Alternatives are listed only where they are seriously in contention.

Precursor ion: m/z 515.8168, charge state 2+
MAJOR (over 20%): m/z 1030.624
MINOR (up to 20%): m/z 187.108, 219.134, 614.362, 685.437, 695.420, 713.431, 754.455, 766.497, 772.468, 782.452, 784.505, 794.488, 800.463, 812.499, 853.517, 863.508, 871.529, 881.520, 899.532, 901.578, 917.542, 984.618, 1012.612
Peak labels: 219.134 = y2 +SL | 901.578 = y8 | 614.362 = b5 | 713.431 = b6 +V | 812.499 = b7 +V | 899.532 = b8 +S | 695.420 = b6-H2O | 794.488 = b7-H2O | 881.520 = b8-H2O | 685.437 = a6 | 784.505 = a7 | 1030.624 = p
Sequences that fit: {"ELRSKVVSL": 0.99}
Mods: none; Monoisotopic mass: 1029.6182 Da; Mass error: +0.8 ppm; Matched intensity: 81%; Bonds covered: 5 of 8; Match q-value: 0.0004; Source protein: Brefeldin A-inhibited guanine nucleotide-exchange protein 2 (ARFGEF2, Q9Y6D5); Location: 400-408

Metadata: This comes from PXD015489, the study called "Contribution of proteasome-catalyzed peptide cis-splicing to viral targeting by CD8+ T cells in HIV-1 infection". The sample material stems from Homo sapiens. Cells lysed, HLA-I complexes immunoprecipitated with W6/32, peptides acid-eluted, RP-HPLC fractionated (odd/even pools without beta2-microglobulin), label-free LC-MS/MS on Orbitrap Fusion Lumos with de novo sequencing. The sample: strain: C8166; material: T cell line cells; treatment: uninfected; extract: HLA class I-bound peptides (W6/32 immunoprecipitation). Enzyme: none (no digestion step). The instrument used was Orbitrap Fusion Lumos.